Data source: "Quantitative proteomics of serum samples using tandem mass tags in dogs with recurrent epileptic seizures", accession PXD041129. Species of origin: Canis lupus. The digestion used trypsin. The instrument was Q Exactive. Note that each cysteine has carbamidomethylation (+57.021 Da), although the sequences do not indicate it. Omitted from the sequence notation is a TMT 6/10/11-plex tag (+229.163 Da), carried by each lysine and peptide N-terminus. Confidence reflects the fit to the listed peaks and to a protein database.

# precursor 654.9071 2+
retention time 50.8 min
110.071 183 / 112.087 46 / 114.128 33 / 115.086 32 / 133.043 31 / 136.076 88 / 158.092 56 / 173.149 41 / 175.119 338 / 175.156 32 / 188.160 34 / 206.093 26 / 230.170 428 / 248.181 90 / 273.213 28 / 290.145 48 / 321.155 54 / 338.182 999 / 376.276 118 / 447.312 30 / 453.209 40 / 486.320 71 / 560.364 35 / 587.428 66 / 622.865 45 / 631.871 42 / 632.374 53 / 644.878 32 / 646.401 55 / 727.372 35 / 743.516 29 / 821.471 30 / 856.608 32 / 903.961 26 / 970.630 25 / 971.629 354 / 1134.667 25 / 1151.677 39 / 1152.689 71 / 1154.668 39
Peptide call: KVGIN(+0.98)YR
Estimated confidence: 99%
Formula: C54[13C]8H103N13[15N]2O15; Theoretical neutral mass: 1307.7967 Da; Precursor error: +2.2 ppm; Cleavages seen: 5 of 6; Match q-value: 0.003; Organism: Canis lupus; Residues the ladder does not order: V2-G3
What each peak is:
112.09: imm(R-NH3)
136.08: imm(Y)
158.09: y1-NH3
175.12: y1
230.17: tag ion
321.16: y2-NH3
338.18: y2
453.21: y3
486.32: b5 2+
587.43: b1
743.52: b3
856.61: b4
971.63: b5